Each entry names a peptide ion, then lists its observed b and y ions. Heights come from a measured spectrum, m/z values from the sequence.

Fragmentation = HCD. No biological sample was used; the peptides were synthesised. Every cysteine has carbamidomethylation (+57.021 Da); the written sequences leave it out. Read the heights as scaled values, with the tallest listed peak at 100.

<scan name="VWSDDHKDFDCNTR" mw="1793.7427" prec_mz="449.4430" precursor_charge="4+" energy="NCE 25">
<mz>175.12 195.61 275.62 276.17 286.15 333.14 373.19 390.21 398.18 406.67 415.84 436.52 464.18 469.19 474.86 488.21 503.87 528.23 550.24 565.75 565.90 596.76 623.26 654.28 665.27 703.28 711.79 740.30 755.30 760.30 812.34 927.36 1055.46</mz>
<intensity>4 1 3 9 11 1 2 17 4 1 2 13 1 1 4 1 100 5 19 1 72 11 2 6 6 4 14 1 32 1 3 4 1</intensity>
<annotation>"y1" "y3²⁺" "y4²⁺" "y2" "b2" "y5²⁺" "b3" "y3" "y9³⁺" "y6²⁺" "b10³⁺" "y10³⁺" "y7²⁺" "b11³⁺" "y11³⁺" "b4" "y12³⁺" "y8²⁺" "y4" "b9²⁺" "y13³⁺" "y9²⁺" "b10²⁺" "y10²⁺" "y5" "b11²⁺" "y11²⁺" "b6" "y12²⁺" "b12²⁺" "y6" "y7" "y8"</annotation>
</scan>

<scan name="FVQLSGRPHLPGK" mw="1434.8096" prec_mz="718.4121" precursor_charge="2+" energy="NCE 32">
<mz>147.11 204.13 247.14 301.19 375.20 414.27 488.29 511.78 531.31 568.32 595.34 616.85 644.88 645.36 648.38 788.44 804.48 861.51 948.54 1022.55 1061.62 1135.64 1189.68</mz>
<intensity>9 16 12 100 21 8 2 10 3 4 17 2 7 4 4 8 2 13 35 14 26 60 22</intensity>
<annotation>"y1" "y2" "b2" "y3" "b3" "y4" "b4" "b9²⁺" "y10²⁺" "b10²⁺" "y11²⁺" "b11²⁺" "y12²⁺" "b12²⁺" "y6" "b7" "y7" "y8" "y9" "b9" "y10" "b10" "y11"</annotation>
</scan>

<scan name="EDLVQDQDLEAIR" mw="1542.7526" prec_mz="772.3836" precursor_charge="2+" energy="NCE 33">
<mz>175.12 245.08 288.20 358.16 359.24 457.23 488.28 544.27 585.29 593.81 601.37 716.39 844.45 959.48 1087.54 1186.61 1299.69</mz>
<intensity>31 97 13 72 28 9 18 3 3 2 37 24 40 81 100 30 2</intensity>
<annotation>"y1" "b2" "y2" "b3" "y3" "b4" "y4" "y9²⁺" "b5" "y10²⁺" "y5" "y6" "y7" "y8" "y9" "y10" "y11"</annotation>
</scan>

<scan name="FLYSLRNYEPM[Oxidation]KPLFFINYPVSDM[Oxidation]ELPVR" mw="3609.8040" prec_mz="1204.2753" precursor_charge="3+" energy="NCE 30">
<mz>175.12 261.16 371.24 424.22 484.32 511.26 579.79 661.33 715.84 760.40 780.44 828.42 875.43 884.96 894.48 958.49 962.46 1027.03 1032.03 1057.55 1061.53 1088.57 1091.07 1145.59 1158.58 1186.59 1213.12 1227.12 1321.65 1430.68 1435.69 1548.77 1550.79 1558.77 1695.84</mz>
<intensity>6 10 18 2 11 2 8 5 2 11 8 3 2 4 4 2 9 5 3 14 4 4 2 7 71 100 7 7 18 9 25 12 3 8 7</intensity>
<annotation>"y1" "b2" "y3" "b3" "y4" "b4" "y10²⁺" "y11²⁺" "b11²⁺" "y6" "b6" "b13²⁺" "y7" "b14²⁺" "b7" "b15²⁺" "y8" "y17²⁺" "b16²⁺" "b8" "y9" "b17²⁺" "y18²⁺" "b18²⁺" "y10" "b9" "y20²⁺" "b19²⁺" "y11" "b11" "y12" "y13" "y25²⁺" "b12" "y14"</annotation>
</scan>

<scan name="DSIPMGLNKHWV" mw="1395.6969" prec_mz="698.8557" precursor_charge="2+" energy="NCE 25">
<mz>118.09 203.07 304.17 316.15 441.22 541.28 547.28 597.83 640.32 641.34 683.36 796.45 853.47 984.51 1081.56 1093.55</mz>
<intensity>2 4 7 3 2 100 3 6 16 9 3 1 5 3 29 2</intensity>
<annotation>"y1" "b2" "y2" "b3" "y3" "y9²⁺" "b10²⁺" "y10²⁺" "b11²⁺" "y11²⁺" "y5" "y6" "y7" "y8" "y9" "b10"</annotation>
</scan>

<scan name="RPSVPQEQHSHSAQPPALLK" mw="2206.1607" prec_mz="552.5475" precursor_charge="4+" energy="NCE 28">
<mz>147.11 187.14 254.16 260.20 269.16 271.19 319.72 333.19 341.19 373.28 397.71 428.55 429.24 440.26 444.32 457.56 461.74 481.24 523.92 530.27 541.37 556.27 588.62 589.98 612.30 638.42 642.32 643.35 650.00 665.37 685.83 721.35 766.48 771.90 785.38 794.42 835.93 837.52 884.46 917.95 924.55 974.49</mz>
<intensity>11 1 2 6 4 2 38 2 4 2 4 4 2 30 2 18 2 19 100 2 21 6 2 14 10 96 12 9 3 6 8 32 8 12 37 6 3 3 3 3 2 3</intensity>
<annotation>"y1" "y3²⁺" "b2" "y2" "b5²⁺" "y5²⁺" "y6²⁺" "b6²⁺" "b3" "y3" "b7²⁺" "b11³⁺" "y12³⁺" "b4" "y4" "b12³⁺" "b8²⁺" "b13³⁺" "b14³⁺" "b9²⁺" "y5" "b15³⁺" "b16³⁺" "y16³⁺" "b17³⁺" "y6" "b11²⁺" "y12²⁺" "b18³⁺" "b6" "b12²⁺" "b13²⁺" "y7" "y14²⁺" "b14²⁺" "b7" "y15²⁺" "y8" "y16²⁺" "b17²⁺" "y9" "b18²⁺"</annotation>
</scan>

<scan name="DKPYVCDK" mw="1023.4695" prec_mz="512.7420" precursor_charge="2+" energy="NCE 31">
<mz>147.11 244.13 261.12 262.14 391.18 422.17 455.23 521.24 684.30 763.34 781.35</mz>
<intensity>10 9 8 2 24 24 4 20 13 1 100</intensity>
<annotation>"y1" "b2" "y4²⁺" "y2" "y6²⁺" "y3" "y7²⁺" "y4" "y5" "b6" "y6"</annotation>
</scan>

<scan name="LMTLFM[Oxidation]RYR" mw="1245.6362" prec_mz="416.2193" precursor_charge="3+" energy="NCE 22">
<mz>175.12 245.13 338.18 346.18 394.70 451.24 501.76 567.28</mz>
<intensity>1 6 1 1 2 5 100 43</intensity>
<annotation>"y1" "b2" "y2" "b3" "y5²⁺" "y6²⁺" "y7²⁺" "y8²⁺"</annotation>
</scan>

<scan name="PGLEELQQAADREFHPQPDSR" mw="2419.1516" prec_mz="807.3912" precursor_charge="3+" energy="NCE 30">
<mz>155.08 175.12 262.15 268.17 397.21 474.23 526.25 634.81 639.33 692.32 699.34 719.35 727.84 763.36 767.39 827.39 861.42 891.42 947.96 1012.48 1077.00 1080.01 1133.55 1162.06</mz>
<intensity>41 23 100 27 14 7 11 22 9 6 39 6 14 19 9 28 33 35 20 32 15 54 15 33</intensity>
<annotation>"b2" "y1" "y2" "b3" "b4" "y4" "b5" "y10²⁺" "b6" "y11²⁺" "y6" "b13²⁺" "y12²⁺" "y13²⁺" "b7" "y14²⁺" "b15²⁺" "y15²⁺" "y16²⁺" "y17²⁺" "y18²⁺" "b19²⁺" "y19²⁺" "y20²⁺"</annotation>
</scan>